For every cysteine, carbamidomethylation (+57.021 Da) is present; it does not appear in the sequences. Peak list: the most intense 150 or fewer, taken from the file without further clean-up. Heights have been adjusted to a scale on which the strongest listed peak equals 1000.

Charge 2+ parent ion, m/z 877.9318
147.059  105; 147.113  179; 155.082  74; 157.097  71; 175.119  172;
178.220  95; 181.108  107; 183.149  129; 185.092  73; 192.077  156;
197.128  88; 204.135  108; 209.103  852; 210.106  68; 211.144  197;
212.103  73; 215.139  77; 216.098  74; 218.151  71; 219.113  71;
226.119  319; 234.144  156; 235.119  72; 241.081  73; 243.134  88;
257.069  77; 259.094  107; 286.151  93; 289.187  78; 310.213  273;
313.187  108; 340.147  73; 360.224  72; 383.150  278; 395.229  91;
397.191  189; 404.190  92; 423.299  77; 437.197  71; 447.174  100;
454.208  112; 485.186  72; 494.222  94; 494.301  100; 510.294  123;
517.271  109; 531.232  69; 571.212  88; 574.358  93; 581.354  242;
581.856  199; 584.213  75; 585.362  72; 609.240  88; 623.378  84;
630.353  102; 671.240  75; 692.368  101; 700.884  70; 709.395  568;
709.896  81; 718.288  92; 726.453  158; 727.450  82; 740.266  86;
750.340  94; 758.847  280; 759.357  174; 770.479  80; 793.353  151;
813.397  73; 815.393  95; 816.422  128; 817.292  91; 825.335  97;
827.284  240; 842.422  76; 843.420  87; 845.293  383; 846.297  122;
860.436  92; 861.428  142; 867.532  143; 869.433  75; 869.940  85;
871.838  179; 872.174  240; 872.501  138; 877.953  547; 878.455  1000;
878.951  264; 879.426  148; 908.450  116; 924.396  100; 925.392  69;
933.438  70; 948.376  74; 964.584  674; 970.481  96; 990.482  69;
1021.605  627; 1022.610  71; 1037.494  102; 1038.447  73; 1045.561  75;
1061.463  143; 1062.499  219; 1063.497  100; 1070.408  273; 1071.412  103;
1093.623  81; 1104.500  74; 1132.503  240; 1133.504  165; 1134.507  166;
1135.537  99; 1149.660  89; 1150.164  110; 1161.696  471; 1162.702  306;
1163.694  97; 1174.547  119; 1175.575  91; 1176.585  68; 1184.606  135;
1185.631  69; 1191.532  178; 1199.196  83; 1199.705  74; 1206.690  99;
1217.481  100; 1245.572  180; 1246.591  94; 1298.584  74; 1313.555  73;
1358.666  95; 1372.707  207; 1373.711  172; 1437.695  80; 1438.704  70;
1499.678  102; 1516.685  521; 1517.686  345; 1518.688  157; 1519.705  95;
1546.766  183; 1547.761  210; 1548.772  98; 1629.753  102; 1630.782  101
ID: unidentified

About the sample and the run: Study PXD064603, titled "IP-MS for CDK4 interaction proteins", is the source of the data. Organism(s): Homo sapiens. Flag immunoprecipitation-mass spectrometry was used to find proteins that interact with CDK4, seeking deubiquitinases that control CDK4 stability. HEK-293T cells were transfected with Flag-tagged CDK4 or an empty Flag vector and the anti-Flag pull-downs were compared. The proteins had been digested by trypsin. Peptides were fragmented with HCD and the spectra were recorded on Orbitrap Fusion Lumos.